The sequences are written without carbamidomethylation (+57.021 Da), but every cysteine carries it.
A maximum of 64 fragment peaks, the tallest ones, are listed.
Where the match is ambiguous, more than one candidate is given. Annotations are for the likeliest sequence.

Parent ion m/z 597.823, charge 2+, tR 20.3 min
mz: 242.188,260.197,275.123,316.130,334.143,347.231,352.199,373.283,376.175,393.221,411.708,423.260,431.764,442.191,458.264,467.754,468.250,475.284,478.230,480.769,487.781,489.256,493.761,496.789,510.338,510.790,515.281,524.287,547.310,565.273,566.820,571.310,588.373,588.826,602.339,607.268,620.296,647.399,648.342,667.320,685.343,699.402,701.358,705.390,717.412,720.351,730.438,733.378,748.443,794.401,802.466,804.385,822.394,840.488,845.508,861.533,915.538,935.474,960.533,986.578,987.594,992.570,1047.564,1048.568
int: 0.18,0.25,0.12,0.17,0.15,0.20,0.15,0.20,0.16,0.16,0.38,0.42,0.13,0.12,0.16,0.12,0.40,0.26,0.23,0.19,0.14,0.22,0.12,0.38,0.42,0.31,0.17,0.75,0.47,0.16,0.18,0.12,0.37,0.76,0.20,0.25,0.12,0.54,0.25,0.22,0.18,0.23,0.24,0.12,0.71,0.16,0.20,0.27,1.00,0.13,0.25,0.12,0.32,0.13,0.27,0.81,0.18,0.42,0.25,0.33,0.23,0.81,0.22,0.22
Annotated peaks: 242.19: y_2-H2O; 260.20: y_2; 347.23: y_3; 423.26: y_7++; 458.26: y_4-NH3; 475.28: y_4; 478.23: b_4; 480.77: y_8++; 515.28: y_9-H2O++; 524.29: y_9++; 588.37: y_5; 588.83: precursor-H2O++; 607.27: b_5; 699.40: y_6-H2O; 717.41: y_6; 720.35: b_6; 845.51: y_7; 960.53: y_8; 1047.56: y_9; 1048.57: y_9 13C
Ranked matches:
  FSDKEIQSLK 99%
Modifications: none | Monoisotopic mass: 1193.6292 Da

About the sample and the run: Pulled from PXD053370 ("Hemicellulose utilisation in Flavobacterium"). Species: Flavobacterium sp. F52. Conditions of this sample: strain: DSM2064 (UW101); material: whole cells; medium: minimal A medium with xyloglucan. Peptides were generated by digestion with trypsin. The experiment used Orbitrap Fusion as its mass spectrometer.